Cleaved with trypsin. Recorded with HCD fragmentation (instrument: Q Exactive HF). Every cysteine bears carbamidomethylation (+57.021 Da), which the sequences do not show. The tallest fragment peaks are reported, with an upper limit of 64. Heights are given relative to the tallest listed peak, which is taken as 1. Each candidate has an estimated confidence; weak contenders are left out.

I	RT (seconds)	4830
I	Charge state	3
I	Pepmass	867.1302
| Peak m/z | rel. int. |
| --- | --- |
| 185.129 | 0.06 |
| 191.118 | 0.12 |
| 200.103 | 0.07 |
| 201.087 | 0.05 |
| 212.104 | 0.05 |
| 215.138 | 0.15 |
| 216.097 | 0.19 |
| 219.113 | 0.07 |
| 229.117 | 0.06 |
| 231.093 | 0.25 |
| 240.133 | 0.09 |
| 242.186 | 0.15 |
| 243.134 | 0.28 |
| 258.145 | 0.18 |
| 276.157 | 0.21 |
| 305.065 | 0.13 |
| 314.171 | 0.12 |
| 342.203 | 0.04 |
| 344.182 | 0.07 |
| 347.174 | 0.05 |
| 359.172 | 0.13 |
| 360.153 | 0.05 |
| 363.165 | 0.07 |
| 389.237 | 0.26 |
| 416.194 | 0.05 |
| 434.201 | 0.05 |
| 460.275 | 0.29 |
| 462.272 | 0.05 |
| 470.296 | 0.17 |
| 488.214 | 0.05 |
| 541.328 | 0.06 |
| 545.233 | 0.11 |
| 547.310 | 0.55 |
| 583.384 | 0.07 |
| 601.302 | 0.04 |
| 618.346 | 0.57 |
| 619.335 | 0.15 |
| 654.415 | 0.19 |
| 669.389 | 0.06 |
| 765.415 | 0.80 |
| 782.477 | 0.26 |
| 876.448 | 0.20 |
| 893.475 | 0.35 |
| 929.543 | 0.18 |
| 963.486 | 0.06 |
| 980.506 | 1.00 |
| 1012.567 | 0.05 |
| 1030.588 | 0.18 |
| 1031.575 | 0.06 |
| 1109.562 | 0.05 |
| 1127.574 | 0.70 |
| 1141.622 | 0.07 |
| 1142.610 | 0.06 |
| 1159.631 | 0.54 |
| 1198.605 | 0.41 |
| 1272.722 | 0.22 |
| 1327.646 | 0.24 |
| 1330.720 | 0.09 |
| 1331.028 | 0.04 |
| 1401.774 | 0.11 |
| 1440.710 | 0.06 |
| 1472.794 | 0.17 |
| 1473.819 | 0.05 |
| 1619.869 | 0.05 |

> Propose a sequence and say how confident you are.
LKLDLAQFTELEAFSQFASALEK, firm

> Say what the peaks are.
185.129 (LA internal) | 191.118 (AF-CO internal) | 200.103 (AQ internal) | 201.087 (EA internal) | 215.138 (EL-CO internal) | 216.097 (SQ internal) | 219.113 (AF internal) | 229.117 (LD internal) | 242.186 (b2) | 243.134 (EL internal) | 258.145 (y2-H2O) | 276.157 (y2) | 314.171 (LEA internal) | 342.203 (LDL internal) | 344.182 (TEL internal) | 347.174 (AQF internal) | 363.165 (FSQ internal) | 389.237 (y3) | 434.201 (AFSQ internal) | 460.275 (y4) | 470.296 (b4) | 547.310 (y5) | 583.384 (b5) | 618.346 (y6) | 654.415 (b6) | 765.415 (y7) | 782.477 (b7) | 876.448 (y8-NH3) | 893.475 (y8) | 929.543 (b8) | 963.486 (y9-NH3) | 980.506 (y9) | 1012.567 (b9-H2O) | 1030.588 (b9) | 1109.562 (y10-H2O) | 1127.574 (y10) | 1141.622 (b10-H2O) | 1142.610 (b10-NH3) | 1159.631 (b10) | 1198.605 (y11) | 1272.722 (b11) | 1327.646 (y12) | 1401.774 (b12) | 1440.710 (y13) | 1472.794 (b13) | 1619.869 (b14)

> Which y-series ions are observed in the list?
y2, y3, y4, y5, y6, y7, y8, y9, y10, y11, y12 and y13.

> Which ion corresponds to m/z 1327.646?
m/z: 1327.646 | Ion: y12 | Description: the last 12 residues (EAFSQFASALEK), charge 1+

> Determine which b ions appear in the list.
b2, b4, b5, b6, b7, b8, b9, b10, b11, b12, b13 and b14.

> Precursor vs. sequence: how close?
Theoretical m/z 867.1266; mass error +4.1 ppm.